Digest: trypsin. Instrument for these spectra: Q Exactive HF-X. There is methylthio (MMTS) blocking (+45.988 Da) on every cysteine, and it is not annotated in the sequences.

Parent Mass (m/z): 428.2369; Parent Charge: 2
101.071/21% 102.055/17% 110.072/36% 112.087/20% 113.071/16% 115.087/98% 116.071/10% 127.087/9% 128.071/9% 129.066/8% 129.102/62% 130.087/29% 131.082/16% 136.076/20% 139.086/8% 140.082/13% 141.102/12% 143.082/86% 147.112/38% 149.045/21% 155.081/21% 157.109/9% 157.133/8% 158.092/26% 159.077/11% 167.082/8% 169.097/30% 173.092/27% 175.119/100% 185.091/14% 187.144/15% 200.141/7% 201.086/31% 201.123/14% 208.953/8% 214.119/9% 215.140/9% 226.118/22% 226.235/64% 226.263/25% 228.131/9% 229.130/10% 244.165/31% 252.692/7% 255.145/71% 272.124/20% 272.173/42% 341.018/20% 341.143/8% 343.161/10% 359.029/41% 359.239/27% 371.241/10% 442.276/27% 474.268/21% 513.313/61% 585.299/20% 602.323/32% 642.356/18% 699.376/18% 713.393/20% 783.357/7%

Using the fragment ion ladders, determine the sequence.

Precursor record: m/z 428.2369 | charge 2+ | neutral mass 854.459 Da.

y ladder (C-terminus first), start = water + proton (19.018):
y1 175.119: +156.101 = R
y2 272.173: +97.054 = P
y3 371.241: +99.068 = V
y4 442.276: +71.035 = A
y5 513.313: +71.037 = A
y6 642.356: +129.043 = E
y7 713.393: +71.037 = A
The whole peptide (MH+) lies 142.07 above the last y ion, matching a gap consistent with A + A

b ions in order from the N-terminus, measured from a proton (1.007):
b2 143.082: +142.075 = a gap consistent with A + A
b3 214.119: +71.037 = A
b4 343.161: +129.042 = E

Result: <gap 142.075>AEAAVPR, incomplete where a mass is shown.

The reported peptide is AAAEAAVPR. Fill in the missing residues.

AA weighs 142.074, for the gap of 142.075.
Peptide mass: 854.461 Da (calculated).

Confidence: 99%
Peak labels:
- y1, 175.119
- y2, 272.173
- y3, 371.241
- y4, 442.276
- y5, 513.313
- y6, 642.356
- y7, 713.393
- b2, 143.082
- b3, 214.119
- b4, 343.161
- y1-H2O, 157.109
- y1-NH3, 158.092
- y2-NH3, 255.145
- a2, 115.087
- internal AAE, 272.124
- imm E, 102.055
- imm R-NH3, 112.087